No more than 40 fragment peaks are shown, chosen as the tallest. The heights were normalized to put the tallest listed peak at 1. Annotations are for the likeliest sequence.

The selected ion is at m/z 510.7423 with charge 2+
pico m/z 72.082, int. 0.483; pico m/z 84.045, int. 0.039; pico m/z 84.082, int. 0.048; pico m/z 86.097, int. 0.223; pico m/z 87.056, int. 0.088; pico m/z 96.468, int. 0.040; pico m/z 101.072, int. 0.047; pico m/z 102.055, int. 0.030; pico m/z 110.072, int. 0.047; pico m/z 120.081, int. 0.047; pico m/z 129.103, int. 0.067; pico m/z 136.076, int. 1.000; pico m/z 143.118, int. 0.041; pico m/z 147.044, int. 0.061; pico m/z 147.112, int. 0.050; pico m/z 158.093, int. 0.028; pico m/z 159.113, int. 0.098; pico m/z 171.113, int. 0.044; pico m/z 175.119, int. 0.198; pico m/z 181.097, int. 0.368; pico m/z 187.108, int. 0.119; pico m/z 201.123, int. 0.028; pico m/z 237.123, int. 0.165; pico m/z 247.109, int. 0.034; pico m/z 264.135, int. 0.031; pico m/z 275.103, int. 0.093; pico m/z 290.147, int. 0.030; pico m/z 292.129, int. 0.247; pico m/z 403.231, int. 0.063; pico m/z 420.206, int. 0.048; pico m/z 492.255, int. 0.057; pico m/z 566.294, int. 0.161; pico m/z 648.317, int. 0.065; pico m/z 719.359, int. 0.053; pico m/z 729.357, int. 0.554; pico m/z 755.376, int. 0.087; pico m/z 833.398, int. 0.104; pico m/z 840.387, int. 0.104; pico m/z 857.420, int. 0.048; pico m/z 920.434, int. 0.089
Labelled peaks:
136.076	immonium Y
729.357	y5
292.129	b2
86.097	immonium L/I
175.119	y1
566.294	y4
840.387	y6-NH3
275.103	b2-NH3
403.231	y3
420.206	y6-H2O²⁺
857.420	y6
101.072	immonium Q
84.045	immonium Q-NH3
264.135	a2
290.147	y2
158.093	y1-NH3
Ranking: {"YQYYLDR": "99%"}
Modified residues: none
Precursor error: -1.2 ppm
Cleavages seen: 6 of 6
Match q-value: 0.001
Neutral mass: 1019.470 Da
Order not shown by the fragments: none

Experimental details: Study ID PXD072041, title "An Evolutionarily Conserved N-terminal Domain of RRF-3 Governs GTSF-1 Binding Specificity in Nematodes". Species in the dataset: Caenorhabditis briggsae and Pristionchus pacificus. Sample details: material: whole animals (gravid adults); genotype: wild type; treatment: IgG control (rabbit IgG); time: adult; extract: immunoprecipitation. Digestion protease: trypsin. Instrument used: Q Exactive Plus. Fragmentation used: HCD.